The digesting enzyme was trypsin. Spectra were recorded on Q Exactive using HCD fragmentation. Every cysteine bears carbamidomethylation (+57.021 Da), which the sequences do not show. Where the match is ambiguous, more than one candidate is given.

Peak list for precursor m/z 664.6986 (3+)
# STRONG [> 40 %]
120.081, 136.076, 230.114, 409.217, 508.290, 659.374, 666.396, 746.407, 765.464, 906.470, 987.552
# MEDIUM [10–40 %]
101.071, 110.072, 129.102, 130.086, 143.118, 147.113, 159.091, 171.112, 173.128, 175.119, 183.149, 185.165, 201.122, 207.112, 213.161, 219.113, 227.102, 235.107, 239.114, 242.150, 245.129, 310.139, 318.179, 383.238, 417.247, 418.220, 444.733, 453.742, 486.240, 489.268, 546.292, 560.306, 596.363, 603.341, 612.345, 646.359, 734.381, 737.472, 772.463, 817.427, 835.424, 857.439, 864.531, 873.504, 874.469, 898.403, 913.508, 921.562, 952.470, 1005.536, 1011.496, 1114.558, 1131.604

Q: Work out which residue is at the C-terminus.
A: That is lysine (K).

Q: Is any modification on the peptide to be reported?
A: Modifications to report: none.

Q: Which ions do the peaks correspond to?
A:
  101.071 immonium Q
  110.072 immonium H
  129.102 y1-H2O
  130.086 y1-NH3
  147.113 y1
  239.114 b2
  409.217 b4
  418.220 b8^2
  444.733 b9-H2O^2
  453.742 b9^2
  489.268 y4
  508.290 b5
  560.306 y5
  659.374 y6
  734.381 b7
  746.407 y7
  817.427 b8-H2O
  835.424 b8
  857.439 y8-NH3
  874.469 y8
  906.470 b9
  987.552 y9
  1005.536 b10

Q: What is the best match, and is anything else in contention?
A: THVAVPETAVLQSVANLDK
P(correct): 99%
Could also be: -